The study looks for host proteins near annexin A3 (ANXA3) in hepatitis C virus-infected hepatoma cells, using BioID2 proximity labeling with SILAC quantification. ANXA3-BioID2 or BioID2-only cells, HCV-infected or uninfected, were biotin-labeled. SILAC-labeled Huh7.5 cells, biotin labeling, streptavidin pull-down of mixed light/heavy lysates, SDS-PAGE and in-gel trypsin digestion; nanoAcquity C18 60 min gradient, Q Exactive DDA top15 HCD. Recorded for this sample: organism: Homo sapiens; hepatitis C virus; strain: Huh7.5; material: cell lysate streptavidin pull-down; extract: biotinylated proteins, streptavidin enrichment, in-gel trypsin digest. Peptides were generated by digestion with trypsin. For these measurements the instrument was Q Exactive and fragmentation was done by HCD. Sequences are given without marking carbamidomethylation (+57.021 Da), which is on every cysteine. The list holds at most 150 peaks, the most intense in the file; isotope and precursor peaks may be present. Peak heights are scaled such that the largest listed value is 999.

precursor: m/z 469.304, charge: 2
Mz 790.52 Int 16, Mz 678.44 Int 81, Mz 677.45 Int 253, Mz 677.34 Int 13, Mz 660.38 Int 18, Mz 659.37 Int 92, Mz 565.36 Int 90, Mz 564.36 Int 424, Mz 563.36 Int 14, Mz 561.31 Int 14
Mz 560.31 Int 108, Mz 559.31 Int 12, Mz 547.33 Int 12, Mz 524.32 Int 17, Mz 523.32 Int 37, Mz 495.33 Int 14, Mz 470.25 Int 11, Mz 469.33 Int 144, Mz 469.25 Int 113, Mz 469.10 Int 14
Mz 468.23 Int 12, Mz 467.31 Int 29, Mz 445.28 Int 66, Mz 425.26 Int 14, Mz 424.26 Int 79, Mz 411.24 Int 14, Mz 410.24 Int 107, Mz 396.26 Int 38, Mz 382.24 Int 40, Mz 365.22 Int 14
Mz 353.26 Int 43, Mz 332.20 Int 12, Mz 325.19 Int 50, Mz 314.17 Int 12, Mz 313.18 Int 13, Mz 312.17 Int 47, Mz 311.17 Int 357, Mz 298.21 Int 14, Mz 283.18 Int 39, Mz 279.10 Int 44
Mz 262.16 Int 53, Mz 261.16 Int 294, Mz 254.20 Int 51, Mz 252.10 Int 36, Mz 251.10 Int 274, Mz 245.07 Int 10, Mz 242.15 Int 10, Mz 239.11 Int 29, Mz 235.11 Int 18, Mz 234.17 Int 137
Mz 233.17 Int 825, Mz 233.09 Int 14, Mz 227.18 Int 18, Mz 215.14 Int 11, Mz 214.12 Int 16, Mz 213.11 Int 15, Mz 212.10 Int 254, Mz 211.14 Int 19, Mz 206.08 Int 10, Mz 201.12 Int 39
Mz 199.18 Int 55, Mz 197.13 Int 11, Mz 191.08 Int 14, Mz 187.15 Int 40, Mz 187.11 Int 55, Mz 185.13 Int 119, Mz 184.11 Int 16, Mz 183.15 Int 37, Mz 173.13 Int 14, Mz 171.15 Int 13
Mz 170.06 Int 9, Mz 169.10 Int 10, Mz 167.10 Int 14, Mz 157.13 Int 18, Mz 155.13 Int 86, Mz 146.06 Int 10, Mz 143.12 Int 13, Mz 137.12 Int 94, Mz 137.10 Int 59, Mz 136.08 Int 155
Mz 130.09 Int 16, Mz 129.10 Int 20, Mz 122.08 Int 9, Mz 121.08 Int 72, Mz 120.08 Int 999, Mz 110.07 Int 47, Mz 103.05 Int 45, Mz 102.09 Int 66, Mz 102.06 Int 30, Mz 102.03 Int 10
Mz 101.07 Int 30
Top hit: FIIPNVVK(+8)
Probability correct: 99%
Monoisotopic mass: 936.5888 Da; Cleavages seen: 6 of 7; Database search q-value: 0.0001; Protein match: L-lactate dehydrogenase A chain (LDHA, P00338); Order taken from the database: F1-I2
What each peak is: 155.13 -> y1 +K(+8), 254.20 -> y2 +V, 353.26 -> y3 +V, 467.31 -> y4 +N, 564.36 -> y5 +P, 677.45 -> y6 +I, 261.16 -> b2 +FI, 137.12 -> y1-H2O, 547.33 -> y5-NH3, 233.17 -> a2, 183.15 -> internal-IP-CO, 184.11 -> internal-PN-CO, 199.18 -> internal-II-CO, 211.14 -> internal-IP, 212.10 -> internal-PN, 214.12 -> internal-NV, 227.18 -> internal-II, 311.17 -> internal-PNV, 325.19 -> internal-IPN, 410.24 -> internal-PNVV, 424.26 -> internal-IPNV, 120.08 -> immonium F, 121.08 -> immonium F iso1, 213.11 -> internal-PN iso1, 234.17 -> a2 iso1, 262.16 -> b2 iso1, 312.17 -> internal-PNV iso1, 313.18 -> internal-PNV iso2, 411.24 -> internal-PNVV iso1, 425.26 -> internal-IPNV iso1, 565.36 -> y5 iso1, 678.44 -> y6 iso1